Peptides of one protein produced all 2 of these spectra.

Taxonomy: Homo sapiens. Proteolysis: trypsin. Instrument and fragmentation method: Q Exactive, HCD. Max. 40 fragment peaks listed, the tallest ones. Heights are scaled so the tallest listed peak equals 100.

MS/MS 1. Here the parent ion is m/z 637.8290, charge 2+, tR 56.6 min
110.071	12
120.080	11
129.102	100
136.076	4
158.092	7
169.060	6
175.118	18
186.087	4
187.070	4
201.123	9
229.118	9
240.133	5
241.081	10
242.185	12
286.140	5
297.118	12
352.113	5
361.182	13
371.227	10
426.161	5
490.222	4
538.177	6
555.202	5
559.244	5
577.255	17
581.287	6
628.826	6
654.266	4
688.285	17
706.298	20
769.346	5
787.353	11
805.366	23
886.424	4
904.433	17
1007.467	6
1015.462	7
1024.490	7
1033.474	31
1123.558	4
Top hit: LKEVVESEGER
Conf.: very high
Annotation:
- y1-NH3, 158.09
- EG-H2O internal, 169.06
- y1, 175.12
- EG internal, 187.07
- EV-CO internal, 201.12
- EV internal, 229.12
- b2, 242.19
- y3, 361.18
- b3, 371.23
- y4, 490.22
- y5-H2O, 559.24
- y5, 577.26
- y10(2+), 581.29
- prec-H2O(2+), 628.83
- y6-H2O, 688.29
- y6, 706.30
- y7-H2O, 787.35
- y7, 805.37
- y8-H2O, 886.42
- y8, 904.43
- y9-H2O, 1015.46
- y9, 1033.47

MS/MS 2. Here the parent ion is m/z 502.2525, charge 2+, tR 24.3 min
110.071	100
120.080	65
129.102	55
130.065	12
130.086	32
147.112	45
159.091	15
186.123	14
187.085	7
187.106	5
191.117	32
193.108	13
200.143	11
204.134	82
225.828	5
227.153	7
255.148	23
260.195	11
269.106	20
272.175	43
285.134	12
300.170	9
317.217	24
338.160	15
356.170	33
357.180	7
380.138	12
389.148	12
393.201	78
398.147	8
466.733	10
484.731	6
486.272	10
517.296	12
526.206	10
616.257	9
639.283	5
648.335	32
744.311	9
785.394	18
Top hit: AFHMEQLK
Conf.: very high
Annotation:
- Imm-H, 110.07
- Imm-F, 120.08
- y1-H2O, 129.10
- y1-NH3, 130.09
- y1, 147.11
- a2, 191.12
- y2, 260.20
- HM internal, 269.11
- FH internal, 285.13
- b3-H2O, 338.16
- b3, 356.17
- HME-H2O internal, 380.14
- MEQ internal, 389.15
- y6(2+), 393.20
- HME internal, 398.15
- y7(2+), 466.73
- y4, 517.30
- HMEQ internal, 526.21
- b5, 616.26
- y5, 648.34
- b6, 744.31
- y6, 785.39

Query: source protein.
SWI/SNF complex subunit SMARCC2 (SMARCC2, Q8TAQ2).

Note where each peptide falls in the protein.
LKEVVESEGER (835-845), AFHMEQLK (933-940).

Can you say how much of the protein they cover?
Covered residues: 19/1214 (2%).